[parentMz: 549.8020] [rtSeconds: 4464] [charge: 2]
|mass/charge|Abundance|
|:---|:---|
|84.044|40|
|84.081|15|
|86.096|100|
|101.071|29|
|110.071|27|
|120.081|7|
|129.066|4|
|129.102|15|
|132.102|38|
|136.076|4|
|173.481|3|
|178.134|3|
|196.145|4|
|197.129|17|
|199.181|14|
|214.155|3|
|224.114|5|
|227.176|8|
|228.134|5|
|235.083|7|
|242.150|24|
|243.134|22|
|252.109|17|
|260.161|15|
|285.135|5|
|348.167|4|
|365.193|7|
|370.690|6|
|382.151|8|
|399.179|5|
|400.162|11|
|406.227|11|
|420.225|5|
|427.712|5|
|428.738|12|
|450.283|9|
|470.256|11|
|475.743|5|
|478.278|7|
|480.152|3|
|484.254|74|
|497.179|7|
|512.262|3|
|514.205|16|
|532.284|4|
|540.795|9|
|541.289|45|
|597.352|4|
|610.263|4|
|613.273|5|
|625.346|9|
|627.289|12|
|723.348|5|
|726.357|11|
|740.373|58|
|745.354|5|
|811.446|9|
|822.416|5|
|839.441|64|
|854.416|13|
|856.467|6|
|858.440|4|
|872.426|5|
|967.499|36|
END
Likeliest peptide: ILNHFDVQL (confidence 0.99)
Monoisotopic mass: 1097.5869 Da; Explained intensity: 81%; Backbone bonds with an ion: 6 of 8; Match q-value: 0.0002; Organism: Homo sapiens; Observed mass: 1097.589 Da; Residues the ladder does not order: N3-H4
Ions assigned: 84.044 (imm Q-NH3), 86.096 (imm L/I), 101.071 (imm Q), 110.071 (imm H), 120.081 (imm F), 132.102 (y1), 199.181 (a2), 224.114 (int(NH-CO)), 227.176 (b2), 228.134 (int(LN)), 242.150 (y2-H2O), 243.134 (y2-NH3), 252.109 (int(NH)), 260.161 (y2), 285.135 (int(HF)), 365.193 (int(LNH)), 370.690 (b6++), 399.179 (int(NHF)), 400.162 (int(HFD)), 420.225 (b7++), 427.712 (y7-H2O++), 450.283 (a4), 475.743 (b8-NH3++), 478.278 (b4), 484.254 (b8++), 512.262 (int(LNHF)), 514.205 (int(NHFD)), 540.795 (prec-H2O++), 541.289 (prec-NH3++), 597.352 (a5), 625.346 (b5), 723.348 (b6-NH3), 740.373 (b6), 811.446 (a7), 822.416 (b7-NH3), 839.441 (b7), 854.416 (y7-H2O), 872.426 (y7), 967.499 (b8)

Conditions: Organism(s): Homo sapiens. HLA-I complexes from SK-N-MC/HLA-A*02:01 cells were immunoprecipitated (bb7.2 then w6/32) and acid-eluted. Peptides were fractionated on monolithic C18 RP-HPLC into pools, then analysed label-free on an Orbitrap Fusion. The sample: run type: fraction series; strain: SK-N-MC expressing HLA-A*02:01; material: cells; health: Ewing sarcoma; treatment: interferon gamma; dose: 100 IU/mL; time: 24 h; extract: HLA class I peptides (bb7.2 immunoprecipitation); fraction: 5. The peptides were analyzed without enzymatic digestion. Which instrument and fragmentation? Orbitrap Fusion and HCD.